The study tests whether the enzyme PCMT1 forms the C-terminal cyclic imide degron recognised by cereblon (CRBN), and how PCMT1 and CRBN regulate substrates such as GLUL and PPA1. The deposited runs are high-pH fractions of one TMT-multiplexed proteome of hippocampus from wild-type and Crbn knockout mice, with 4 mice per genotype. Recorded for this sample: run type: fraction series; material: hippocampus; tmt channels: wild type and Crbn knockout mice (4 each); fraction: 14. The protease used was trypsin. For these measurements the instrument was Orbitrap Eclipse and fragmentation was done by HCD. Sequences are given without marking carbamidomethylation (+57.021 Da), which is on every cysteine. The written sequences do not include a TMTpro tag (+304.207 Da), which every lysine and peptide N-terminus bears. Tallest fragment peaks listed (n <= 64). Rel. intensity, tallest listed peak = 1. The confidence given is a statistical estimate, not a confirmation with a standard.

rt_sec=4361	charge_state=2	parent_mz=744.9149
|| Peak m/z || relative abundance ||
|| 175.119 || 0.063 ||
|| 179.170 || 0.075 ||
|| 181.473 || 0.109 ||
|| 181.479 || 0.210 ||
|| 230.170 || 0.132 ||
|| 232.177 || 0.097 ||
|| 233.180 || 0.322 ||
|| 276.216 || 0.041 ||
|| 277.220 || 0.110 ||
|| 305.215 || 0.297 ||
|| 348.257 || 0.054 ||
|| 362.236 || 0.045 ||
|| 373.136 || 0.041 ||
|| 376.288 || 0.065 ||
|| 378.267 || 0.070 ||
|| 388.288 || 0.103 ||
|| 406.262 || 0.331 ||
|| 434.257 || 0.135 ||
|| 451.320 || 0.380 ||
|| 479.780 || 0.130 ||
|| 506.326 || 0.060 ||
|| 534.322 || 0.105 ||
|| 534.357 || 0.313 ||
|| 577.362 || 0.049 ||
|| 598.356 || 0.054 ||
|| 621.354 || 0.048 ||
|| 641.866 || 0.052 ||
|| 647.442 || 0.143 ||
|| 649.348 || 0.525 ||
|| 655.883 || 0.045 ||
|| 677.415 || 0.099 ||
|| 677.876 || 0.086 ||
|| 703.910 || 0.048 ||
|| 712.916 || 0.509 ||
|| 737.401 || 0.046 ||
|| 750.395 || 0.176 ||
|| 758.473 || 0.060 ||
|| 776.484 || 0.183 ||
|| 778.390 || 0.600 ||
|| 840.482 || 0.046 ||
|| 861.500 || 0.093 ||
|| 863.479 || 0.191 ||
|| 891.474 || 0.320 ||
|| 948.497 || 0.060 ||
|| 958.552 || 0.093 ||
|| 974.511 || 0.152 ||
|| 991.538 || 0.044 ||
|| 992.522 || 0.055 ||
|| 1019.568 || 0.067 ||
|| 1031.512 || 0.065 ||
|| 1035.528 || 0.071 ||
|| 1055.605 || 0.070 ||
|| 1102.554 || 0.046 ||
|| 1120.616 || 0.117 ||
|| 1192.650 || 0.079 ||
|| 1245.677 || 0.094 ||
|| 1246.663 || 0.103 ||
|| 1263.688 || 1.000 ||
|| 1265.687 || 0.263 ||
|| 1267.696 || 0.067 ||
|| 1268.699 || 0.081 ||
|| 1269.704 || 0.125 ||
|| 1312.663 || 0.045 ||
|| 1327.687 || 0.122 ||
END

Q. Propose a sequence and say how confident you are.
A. TQDELM[Oxidation]K
Conf.: 0.99
Not ruled out: none

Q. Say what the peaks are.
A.
mz,ion
451.320,y1
598.356,y2
840.482,y4
406.262,b1
534.322,b2
649.348,b3
778.390,b4
891.474,b5
534.357,y2-CH4SO
647.442,y3-CH4SO
776.484,y4-CH4SO
1019.568,y6-CH4SO
974.511,b6-CH4SO
378.267,a1
506.326,a2
621.354,a3
750.395,a4
863.479,a5
712.916,prec-CH4SO++
373.136,internal QDE
305.215,cleaved tag

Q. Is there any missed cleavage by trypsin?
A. No missed cleavages.

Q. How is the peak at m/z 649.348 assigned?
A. Identity of m/z 649.348: b3 - the first 3 residues (TQD), charge 1+.

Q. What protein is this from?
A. Band 4.1-like protein 3 (Epb41l3, Q9WV92, Mus musculus), residues 563 to 569.

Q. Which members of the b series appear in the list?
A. b1, b2, b3, b4 and b5.